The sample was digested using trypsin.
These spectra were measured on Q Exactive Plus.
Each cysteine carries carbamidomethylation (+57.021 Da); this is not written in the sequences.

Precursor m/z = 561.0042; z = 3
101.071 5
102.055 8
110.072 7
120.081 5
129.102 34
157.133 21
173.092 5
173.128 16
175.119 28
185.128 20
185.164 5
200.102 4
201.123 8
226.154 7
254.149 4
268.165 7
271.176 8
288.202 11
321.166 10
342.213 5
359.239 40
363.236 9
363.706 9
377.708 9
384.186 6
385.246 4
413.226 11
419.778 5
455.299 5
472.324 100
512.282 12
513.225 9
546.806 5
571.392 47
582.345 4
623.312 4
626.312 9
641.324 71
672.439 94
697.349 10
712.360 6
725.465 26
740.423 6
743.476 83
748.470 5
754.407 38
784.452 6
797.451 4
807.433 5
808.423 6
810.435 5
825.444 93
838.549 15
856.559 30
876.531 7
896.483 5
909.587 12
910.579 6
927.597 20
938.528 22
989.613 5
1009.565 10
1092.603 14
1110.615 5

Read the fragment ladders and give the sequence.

The uncharged mass of the precursor at m/z 561.0042 (3+) is 1679.991 Da.

Take water plus a proton (19.018) as the start and read the y series from the C-terminus:
y1 175.119: +156.101 = R
y2 288.202: +113.083 = L/I
y3 359.239: +71.037 = A
y4 472.324: +113.085 = L/I
y5 571.392: +99.068 = V
y6 672.439: +101.047 = T
y7 743.476: +71.037 = A
y8 856.559: +113.083 = L/I
y9 927.597: +71.038 = A
Taking the last y ion from MH+ leaves 753.40 = an unread stretch

b series, N-terminal residue first, counted from a proton (1.007):
b2 226.154: +225.147 = a gap consistent with K + P
b(n) 512.282: +286.128 = an unread stretch
b(n) 641.324: +129.042 = E
b(n) 754.407: +113.083 = L/I
b(n) 825.444: +71.037 = A
b(n) 938.528: +113.084 = L/I
b(n) 1009.565: +71.037 = A
b(n) 1110.615: +101.050 = T

From these steps alone: <gap 225.147><gap 286.128>ELALATVLALR. Mass does not tell L from I, so L stands for either.

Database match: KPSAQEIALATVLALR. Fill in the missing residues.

Gap 225.147 -> KP (225.148)
Gap 286.128 -> SAQ (286.128)
Total: 1679.993 Da calculated, 1679.991 Da from the precursor.

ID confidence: almost certain
Marked peaks: y4+ = 472.324 | y6+ = 672.439 | b8+ = 825.444 | y7+ = 743.476 | b6+ = 641.324 | y5+ = 571.392 | y3+ = 359.239 | b7+ = 754.407 | y8+ = 856.559 | y1+ = 175.119 | y7-H2O+ = 725.465 | b9+ = 938.528 | int IA-CO = 157.133 | int IA = 185.128 | y9+ = 927.597 | int TV-CO = 173.128 | y8-H2O+ = 838.549 | b11-H2O+ = 1092.603 | y9-H2O+ = 909.587 | b5+ = 512.282 | b8++ = 413.226 | y2+ = 288.202 | b6++ = 321.166 | b10+ = 1009.565 | b7++ = 377.708 | int PSAQEI = 626.312 | y7-H2O++ = 363.236 | int TV = 201.123 | Imm-E = 102.055 | y2-NH3+ = 271.176 | b2+ = 226.154 | int PSAQ = 384.186 | b8-NH3+ = 808.423 | y9-NH3+ = 910.579 | int AT = 173.092 | b11-H2O++ = 546.806 | y3-NH3+ = 342.213 | b8-H2O+ = 807.433 | Imm-Q = 101.071 | b11+ = 1110.615 | y4-NH3+ = 455.299 | y8-H2O++ = 419.778 | a8+ = 797.451 | b6-H2O+ = 623.312 | int AQ = 200.102 | int LATV = 385.246